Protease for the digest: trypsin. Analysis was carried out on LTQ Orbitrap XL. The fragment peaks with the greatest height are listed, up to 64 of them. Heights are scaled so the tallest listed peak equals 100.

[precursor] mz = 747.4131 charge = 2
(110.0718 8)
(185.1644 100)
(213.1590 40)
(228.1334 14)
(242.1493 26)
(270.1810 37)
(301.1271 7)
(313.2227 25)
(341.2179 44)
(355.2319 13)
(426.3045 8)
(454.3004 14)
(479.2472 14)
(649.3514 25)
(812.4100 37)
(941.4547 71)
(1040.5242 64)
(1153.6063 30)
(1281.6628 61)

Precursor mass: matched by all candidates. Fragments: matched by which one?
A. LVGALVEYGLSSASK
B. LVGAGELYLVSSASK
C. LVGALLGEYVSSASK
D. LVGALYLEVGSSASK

Answer: A

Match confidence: 99%
Assigned peaks:
y5	479.2472
y7	649.3514
y8	812.4100
y9	941.4547
y10	1040.5242
y11	1153.6063
y13	1281.6628
b2	213.1590
b3	270.1810
b4	341.2179
b5	454.3004
a2	185.1644
a4	313.2227
a5	426.3045
internal VGA	228.1334
internal GAL	242.1493